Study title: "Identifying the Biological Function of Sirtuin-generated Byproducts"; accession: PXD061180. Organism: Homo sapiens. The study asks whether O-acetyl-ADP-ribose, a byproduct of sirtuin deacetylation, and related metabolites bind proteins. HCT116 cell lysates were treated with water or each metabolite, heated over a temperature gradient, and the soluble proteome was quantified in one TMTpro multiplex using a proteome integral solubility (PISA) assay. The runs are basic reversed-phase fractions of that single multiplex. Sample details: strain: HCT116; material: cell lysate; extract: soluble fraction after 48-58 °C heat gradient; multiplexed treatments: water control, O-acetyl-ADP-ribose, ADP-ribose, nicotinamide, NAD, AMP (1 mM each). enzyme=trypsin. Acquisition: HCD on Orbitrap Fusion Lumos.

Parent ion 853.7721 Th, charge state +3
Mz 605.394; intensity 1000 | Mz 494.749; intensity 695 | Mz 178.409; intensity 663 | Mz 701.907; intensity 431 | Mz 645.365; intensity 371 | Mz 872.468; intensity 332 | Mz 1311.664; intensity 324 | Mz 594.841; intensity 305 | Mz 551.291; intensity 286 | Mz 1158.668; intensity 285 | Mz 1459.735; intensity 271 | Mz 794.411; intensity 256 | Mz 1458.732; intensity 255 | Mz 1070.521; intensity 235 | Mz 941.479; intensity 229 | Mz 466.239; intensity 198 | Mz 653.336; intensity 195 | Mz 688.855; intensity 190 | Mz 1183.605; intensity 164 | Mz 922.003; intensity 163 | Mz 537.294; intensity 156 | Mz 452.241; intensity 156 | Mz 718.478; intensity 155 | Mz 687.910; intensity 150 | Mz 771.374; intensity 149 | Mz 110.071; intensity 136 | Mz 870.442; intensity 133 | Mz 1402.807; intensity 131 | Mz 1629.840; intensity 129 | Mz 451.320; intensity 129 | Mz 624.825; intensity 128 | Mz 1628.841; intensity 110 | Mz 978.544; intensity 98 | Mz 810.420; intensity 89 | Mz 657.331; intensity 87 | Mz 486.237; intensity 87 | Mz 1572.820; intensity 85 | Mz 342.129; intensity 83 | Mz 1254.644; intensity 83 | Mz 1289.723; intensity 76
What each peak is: 657.331: y(7); 771.374: y(8); 870.442: y(9); 941.479: y(10); 1070.521: y(11); 1183.605: y(12); 1254.644: y(13); 1311.664: y(14); 1458.732: y(15); 1628.841: y(17); 794.411: b(5); 466.239: b(6)^2+; 494.749: b(7)^2+; 551.291: b(8)^2+; 624.825: b(9)^2+; 653.336: b(10)^2+; 688.855: b(11)^2+; 486.237: b(7)-NH3^2+; 110.071: imm H; 1459.735: y(15) 13C; 1629.840: y(17) 13C
Peptide: [TMTpro]-NFGGNHGLFGALEAVNGGPEAAR
P(correct): 0.99
Chemical formula: C106[13C]7H172N32[15N]2O34
Mass error: -0.2 ppm
Share of listed intensity explained: 47%
Backbone bonds with an ion: 12 of 22
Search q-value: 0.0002
Protein match: Alpha-N-acetylglucosaminidase (NAGLU, P54802)
Precursor neutral mass: 2558.294 Da
Peptide ends: one end was not made by the enzyme
Residues whose order the peaks leave open: N1-N5, G17-R23